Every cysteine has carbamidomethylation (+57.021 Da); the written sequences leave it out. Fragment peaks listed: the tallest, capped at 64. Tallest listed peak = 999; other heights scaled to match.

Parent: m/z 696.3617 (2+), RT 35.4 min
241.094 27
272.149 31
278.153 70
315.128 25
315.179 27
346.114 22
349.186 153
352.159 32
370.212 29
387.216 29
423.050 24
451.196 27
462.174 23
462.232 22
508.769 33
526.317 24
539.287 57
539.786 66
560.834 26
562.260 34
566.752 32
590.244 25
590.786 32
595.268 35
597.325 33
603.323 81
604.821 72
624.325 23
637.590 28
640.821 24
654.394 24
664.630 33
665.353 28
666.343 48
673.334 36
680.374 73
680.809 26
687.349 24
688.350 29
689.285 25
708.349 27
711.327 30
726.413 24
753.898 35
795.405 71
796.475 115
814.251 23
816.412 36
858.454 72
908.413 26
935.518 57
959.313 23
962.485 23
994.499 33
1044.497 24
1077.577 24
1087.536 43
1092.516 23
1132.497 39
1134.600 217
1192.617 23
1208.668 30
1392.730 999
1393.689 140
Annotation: y11 (1134.600); y3 (349.186); y12^2+ (603.323); y6 (680.374); y7 (795.405); y2 (278.153); y10^2+ isotope (539.786); y10^2+ (539.287); b6 (597.325); prec-H2O^2+ (687.349); y10 (1077.577); KDFA internal (462.232)
Top candidate: WAGPGKDFALAMK, probability 0.99
Molecular formula: C65H98N16O16S
Precursor mass error: +1.5 ppm
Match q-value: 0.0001
Protein match: dITP/XTP pyrophosphatase (CC_0146, Q9ABS4)
Residues: 88-100
Observed mass: 1390.709 Da
Residues whose order the peaks leave open: P4-K6, F8-L10, M12-K13

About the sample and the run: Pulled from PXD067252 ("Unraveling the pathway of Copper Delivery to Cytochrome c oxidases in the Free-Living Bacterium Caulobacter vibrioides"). Taxon: Caulobacter vibrioides NA1000. The sample: strain: NA1000; material: whole cells. Enzymatic digestion was performed using trypsin. Spectrometer: timsTOF Pro.